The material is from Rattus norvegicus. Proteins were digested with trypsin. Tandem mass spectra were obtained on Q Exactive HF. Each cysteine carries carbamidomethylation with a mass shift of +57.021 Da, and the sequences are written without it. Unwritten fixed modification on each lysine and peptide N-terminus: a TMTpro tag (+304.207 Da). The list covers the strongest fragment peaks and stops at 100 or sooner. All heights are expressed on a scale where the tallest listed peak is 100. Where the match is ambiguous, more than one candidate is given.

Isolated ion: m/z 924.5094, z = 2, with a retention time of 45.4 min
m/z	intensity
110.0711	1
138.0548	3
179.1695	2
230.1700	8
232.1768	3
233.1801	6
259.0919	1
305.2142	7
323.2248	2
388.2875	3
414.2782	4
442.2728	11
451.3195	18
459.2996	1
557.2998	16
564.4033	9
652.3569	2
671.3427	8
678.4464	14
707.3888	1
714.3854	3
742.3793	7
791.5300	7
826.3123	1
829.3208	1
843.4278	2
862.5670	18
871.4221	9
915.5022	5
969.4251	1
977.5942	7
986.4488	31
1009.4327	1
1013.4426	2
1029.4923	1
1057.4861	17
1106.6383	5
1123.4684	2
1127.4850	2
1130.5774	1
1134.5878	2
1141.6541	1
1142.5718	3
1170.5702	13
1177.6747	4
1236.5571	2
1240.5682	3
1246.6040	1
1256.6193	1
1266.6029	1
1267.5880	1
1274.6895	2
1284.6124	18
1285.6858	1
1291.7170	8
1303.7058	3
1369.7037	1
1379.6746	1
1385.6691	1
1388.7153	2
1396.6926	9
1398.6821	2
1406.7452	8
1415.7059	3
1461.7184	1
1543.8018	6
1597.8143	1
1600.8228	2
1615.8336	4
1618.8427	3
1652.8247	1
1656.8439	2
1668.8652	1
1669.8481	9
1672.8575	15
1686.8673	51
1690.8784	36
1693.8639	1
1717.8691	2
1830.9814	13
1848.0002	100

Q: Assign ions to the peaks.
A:
imm. H 110.0711
intact tag 305.2142
a1 414.2782
b1 442.2728
y1 451.3195
b2 557.2998
y2 564.4033
b3 671.3427
y3 678.4464
a4 714.3854
b4 742.3793
y4 791.5300
a5 843.4278
y5 862.5670
b5 871.4221
precursor-H2O(2+) 915.5022
b6-NH3 969.4251
y6 977.5942
b6 986.4488
a7 1029.4923
b7 1057.4861
y7 1106.6383
a8 1142.5718
b8 1170.5702
y8 1177.6747
a9 1256.6193
b9-H2O 1266.6029
b9-NH3 1267.5880
y9-NH3 1274.6895
b9 1284.6124
y9 1291.7170
b10-H2O 1379.6746
y10 1406.7452
precursor 1848.0002

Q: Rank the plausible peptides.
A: HDNAEDALNLK (firm, 99%)